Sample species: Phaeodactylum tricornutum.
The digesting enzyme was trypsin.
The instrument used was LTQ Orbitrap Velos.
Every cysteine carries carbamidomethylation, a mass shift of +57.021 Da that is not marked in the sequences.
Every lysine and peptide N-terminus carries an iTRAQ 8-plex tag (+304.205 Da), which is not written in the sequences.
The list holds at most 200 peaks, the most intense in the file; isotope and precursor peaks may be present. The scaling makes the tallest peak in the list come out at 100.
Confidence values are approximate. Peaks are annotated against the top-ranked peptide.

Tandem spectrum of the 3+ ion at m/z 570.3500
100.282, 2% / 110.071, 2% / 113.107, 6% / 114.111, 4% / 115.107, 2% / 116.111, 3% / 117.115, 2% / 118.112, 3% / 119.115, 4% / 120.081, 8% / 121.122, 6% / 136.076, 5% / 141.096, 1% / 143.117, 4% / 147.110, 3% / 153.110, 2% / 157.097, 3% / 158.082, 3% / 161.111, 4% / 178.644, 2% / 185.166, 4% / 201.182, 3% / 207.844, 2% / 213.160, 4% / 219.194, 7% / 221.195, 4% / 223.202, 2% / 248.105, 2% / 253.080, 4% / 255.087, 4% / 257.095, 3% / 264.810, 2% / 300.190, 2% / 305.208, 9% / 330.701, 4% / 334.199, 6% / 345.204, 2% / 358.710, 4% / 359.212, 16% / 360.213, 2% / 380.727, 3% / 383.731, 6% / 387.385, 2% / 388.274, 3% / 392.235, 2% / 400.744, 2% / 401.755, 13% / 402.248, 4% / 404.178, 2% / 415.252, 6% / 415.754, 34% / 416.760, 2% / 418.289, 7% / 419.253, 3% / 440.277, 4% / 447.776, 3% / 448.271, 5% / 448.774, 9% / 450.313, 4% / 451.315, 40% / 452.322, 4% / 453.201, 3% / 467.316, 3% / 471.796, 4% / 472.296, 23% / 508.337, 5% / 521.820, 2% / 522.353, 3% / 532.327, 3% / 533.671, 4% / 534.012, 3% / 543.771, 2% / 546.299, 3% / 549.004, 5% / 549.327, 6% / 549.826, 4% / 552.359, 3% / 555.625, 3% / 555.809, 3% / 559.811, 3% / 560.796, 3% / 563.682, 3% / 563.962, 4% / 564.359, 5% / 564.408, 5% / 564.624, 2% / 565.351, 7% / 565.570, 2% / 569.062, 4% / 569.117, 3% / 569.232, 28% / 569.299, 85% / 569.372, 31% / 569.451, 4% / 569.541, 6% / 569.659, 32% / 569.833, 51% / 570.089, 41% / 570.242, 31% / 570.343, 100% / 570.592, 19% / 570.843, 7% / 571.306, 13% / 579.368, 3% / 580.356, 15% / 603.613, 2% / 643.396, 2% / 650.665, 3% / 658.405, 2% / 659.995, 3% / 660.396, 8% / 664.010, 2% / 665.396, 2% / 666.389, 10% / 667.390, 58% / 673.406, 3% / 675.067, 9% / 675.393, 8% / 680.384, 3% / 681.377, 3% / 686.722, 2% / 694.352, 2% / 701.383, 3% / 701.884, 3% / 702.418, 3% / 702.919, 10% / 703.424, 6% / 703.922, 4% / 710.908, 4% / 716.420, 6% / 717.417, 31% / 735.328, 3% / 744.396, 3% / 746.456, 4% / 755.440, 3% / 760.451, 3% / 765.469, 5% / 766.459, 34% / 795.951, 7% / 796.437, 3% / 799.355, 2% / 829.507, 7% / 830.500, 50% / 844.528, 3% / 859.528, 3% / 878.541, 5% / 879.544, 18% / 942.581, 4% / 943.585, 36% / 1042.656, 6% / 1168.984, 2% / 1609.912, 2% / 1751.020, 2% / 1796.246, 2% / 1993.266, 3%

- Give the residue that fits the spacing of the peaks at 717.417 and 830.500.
  A gap of 113.083 fits leucine or isoleucine (L/I), residue mass 113.084.

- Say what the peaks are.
  451.32 = y1+ +K, 580.36 = y2+ +E, 667.39 = y3+ +S, 334.20 = y3++, 766.46 = y4+ +V, 383.73 = y4++, 879.54 = y5+ +L, 440.28 = y5++, 419.25 = b1+ +N, 660.40 = b3+ +LQ, 717.42 = b4+ +G, 830.50 = b5+ +I, 943.59 = b6+ +L, 1042.66 = b7+ +V, 185.17 = internal LV-CO, 213.16 = internal LV, 300.19 = internal LVS, 113.11 = reporter ion, 114.11 = reporter ion, 115.11 = reporter ion, 116.11 = reporter ion, 117.12 = reporter ion, 118.11 = reporter ion, 119.12 = reporter ion, 121.12 = reporter ion, 452.32 = y1+ M+1

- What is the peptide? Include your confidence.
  {"NLQGILVSEK": 0.99}

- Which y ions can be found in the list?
  y1, y2, y3, y4 and y5.

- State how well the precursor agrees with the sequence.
  The theoretical value, m/z 570.3521, yields a relative error of -3.7 ppm.